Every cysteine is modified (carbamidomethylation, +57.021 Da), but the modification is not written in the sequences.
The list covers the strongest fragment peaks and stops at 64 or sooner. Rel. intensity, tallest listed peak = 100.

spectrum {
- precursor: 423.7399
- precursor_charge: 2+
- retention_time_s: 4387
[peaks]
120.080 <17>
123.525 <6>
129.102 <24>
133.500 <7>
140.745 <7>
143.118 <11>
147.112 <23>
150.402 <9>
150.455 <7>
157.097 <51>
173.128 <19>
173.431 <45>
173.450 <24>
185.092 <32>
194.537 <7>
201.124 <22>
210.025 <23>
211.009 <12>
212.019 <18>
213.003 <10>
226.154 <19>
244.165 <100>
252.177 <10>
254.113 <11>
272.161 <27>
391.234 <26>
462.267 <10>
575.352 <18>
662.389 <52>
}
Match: SPSLAFPK [near certain, 99%]
PTMs: none; Elemental formula: C40H63N9O11; Monoisotopic mass: 845.4647 Da; Backbone bonds with an ion: 6 of 7; Observed mass: 845.465 Da; Order not shown by the fragments: S1-P2
Assigned peaks: y1 at 147.112; y2 at 244.165; y3 at 391.234; y4 at 462.267; y5 at 575.352; y6 at 662.389; b2 at 185.092; y1-H2O at 129.102; y2-H2O at 226.154; b3-H2O at 254.113; a2 at 157.097; internal SL-CO at 173.128; internal SL at 201.124; internal SLA at 272.161; imm(F) at 120.080

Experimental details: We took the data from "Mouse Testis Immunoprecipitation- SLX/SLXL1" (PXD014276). The sample was taken from Mus musculus. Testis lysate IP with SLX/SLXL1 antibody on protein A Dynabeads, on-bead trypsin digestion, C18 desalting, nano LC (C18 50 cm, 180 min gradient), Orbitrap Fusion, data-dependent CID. Recorded for this sample: material: testis lysate; treatment: SLX/SLXL1 antibody immunoprecipitation. Enzyme: trypsin. Ion dissociation was performed by HCD.